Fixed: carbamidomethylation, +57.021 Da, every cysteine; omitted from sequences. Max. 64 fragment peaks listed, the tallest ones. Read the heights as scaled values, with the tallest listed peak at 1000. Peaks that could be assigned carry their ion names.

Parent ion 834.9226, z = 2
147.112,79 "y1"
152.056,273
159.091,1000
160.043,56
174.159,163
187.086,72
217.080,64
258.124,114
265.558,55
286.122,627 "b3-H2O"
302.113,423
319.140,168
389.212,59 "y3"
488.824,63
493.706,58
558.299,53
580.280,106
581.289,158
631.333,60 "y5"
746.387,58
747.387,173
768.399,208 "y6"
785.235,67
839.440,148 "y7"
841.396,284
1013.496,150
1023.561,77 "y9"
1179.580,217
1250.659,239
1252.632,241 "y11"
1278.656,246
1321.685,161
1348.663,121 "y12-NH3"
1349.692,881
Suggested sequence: ATMLNDAIAHLENQK (99%)
Elemental formula: C70H117N21O24S | Precursor mass error: +0.3 ppm | Intensity explained: 23% | Cleavages seen: 7 of 14 | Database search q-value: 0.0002 | Source protein: Nuclear anchorage protein 1 (anc-1, Q9N4M4) | Residues: 8340-8354 | Taxon: Caenorhabditis elegans | Precursor neutral mass: 1667.831 Da | Stretches of unproven order: A1-L4, N5-D6, A7-I8, L11-E12, N13-Q14

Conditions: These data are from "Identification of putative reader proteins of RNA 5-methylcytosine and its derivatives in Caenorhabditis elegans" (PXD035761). The analysed material came from Caenorhabditis elegans. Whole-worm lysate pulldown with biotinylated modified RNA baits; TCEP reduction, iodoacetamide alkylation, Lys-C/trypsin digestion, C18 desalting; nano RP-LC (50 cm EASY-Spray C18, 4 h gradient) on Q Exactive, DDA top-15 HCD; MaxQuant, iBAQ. Sample details: material: whole worm lysate, RNA bait pulldown; time: gravid adult; medium: NGM plates with E. coli HB101. Protease: trypsin. MS instrument: Q Exactive. These are deconvoluted peaks, so an ion of higher charge, the precursor included, can appear at its 1+ m/z.